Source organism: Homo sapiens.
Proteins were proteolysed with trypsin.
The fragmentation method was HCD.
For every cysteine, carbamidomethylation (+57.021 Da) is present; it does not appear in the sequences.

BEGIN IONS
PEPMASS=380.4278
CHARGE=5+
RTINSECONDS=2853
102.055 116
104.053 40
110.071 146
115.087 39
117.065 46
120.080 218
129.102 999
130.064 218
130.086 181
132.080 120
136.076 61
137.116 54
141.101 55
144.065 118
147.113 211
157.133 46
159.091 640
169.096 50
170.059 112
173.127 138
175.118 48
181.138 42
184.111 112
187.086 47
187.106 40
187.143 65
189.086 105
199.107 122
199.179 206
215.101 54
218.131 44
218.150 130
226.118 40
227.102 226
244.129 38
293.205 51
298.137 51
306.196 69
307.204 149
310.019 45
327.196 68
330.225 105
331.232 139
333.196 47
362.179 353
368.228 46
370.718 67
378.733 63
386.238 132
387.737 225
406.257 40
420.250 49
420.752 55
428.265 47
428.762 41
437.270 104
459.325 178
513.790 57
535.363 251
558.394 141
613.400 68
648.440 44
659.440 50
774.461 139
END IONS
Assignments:
| m/z | ion |
|---|---|
| 102.055 | E immonium |
| 117.065 | a2 |
| 129.102 | y1-H2O |
| 130.086 | y1-NH3 |
| 147.113 | y1 |
| 159.091 | W immonium |
| 218.150 | y2 |
| 307.204 | b6++ |
| 330.225 | y6++ |
| 331.232 | y3 |
| 368.228 | b4-H2O |
| 378.733 | y7-H2O++ |
| 386.238 | b4 |
| 387.737 | y7++ |
| 420.250 | b8++ |
| 428.265 | y8-H2O++ |
| 428.762 | y8-NH3++ |
| 437.270 | y8++ |
| 459.325 | y4 |
| 558.394 | y5 |
| 613.400 | b6 |
| 659.440 | y6 |
| 774.461 | y7 |
Plausible peptides:
#1 SGKLKVPEWVDTVKLAK [0.99]
Chemical formula: C88H148N22O24
Monoisotopic mass: 1897.1037 Da
Mass error: -0.6 ppm
Backbone bonds with an ion: 11 of 16
Species: Homo sapiens
Order not fixed by the main ion series: S1-L4, K5-V6, P7-E8